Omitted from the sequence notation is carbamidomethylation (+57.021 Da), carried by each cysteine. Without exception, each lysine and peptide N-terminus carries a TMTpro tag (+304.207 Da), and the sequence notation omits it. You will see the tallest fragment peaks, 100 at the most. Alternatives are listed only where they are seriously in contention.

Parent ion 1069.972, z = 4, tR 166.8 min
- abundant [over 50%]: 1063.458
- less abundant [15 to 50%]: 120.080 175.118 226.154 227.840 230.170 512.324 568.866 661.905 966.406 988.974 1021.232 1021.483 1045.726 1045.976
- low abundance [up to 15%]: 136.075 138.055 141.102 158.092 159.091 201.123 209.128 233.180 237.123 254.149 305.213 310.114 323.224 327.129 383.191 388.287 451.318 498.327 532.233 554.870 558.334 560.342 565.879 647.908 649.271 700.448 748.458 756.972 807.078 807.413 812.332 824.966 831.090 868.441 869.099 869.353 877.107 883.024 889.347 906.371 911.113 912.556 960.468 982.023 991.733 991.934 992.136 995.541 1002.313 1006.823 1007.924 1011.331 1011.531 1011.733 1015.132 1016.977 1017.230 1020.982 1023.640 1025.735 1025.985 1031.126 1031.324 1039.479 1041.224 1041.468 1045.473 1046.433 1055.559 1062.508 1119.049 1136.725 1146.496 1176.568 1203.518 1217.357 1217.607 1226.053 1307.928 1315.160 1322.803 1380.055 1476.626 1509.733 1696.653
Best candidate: KTGQIWPNDGEGAFHGDADGS(ph)FGT(ph)PPGYGCAADR, probability 90%
Molecular formula: C167[13C]14H266N46[15N]4O64P2S
Explained intensity: 45%
Bond coverage: 14 of 33
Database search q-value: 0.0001
Source protein: Breakpoint cluster region protein (BCR, P11274)
Taxon: Homo sapiens
Observed mass: 4275.859 Da
Residues whose order the peaks leave open: K1-Q4, P7-D9, G10-A13, H15-D17, A18-D19, G20-T24, G29-D33
Peak labels: 120.080 (imm F), 136.075 (imm Y), 158.092 (y1-NH3), 159.091 (imm W), 175.118 (y1), 305.213 (intact tag), 310.114 (internal HGD), 327.129 (internal PND), 512.324 (b4 2+), 532.233 (y10 2+), 568.866 (b5 2+), 649.271 (y6), 661.905 (b6 2+), 807.078 (b17 3+), 807.413 (b17 3+ 13C), 812.332 (y7), 824.966 (b9 2+), 869.099 (b19 3+), 869.353 (y8), 966.406 (y9), 982.023 (b13 2+), 1023.640 (b4), 1045.473 (precursor-H3PO4 4+), 1045.726 (precursor-H3PO4 4+ 13C), 1045.976 (precursor-H3PO4 4+ 13C2), 1046.433 (y10-NH3), 1055.559 (b14 2+), 1063.458 (y10), 1136.725 (b5), 1146.496 (y11-H3PO4), 1203.518 (y12-H3PO4), 1322.803 (b6)

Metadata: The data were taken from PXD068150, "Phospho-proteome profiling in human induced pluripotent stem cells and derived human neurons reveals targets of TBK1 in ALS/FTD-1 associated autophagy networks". Sample organism: Homo sapiens. Sample conditions: method: TMTpro 18-plex, Orbitrap HCD MS2. The digesting enzyme was trypsin. Tandem mass spectra were obtained by HCD.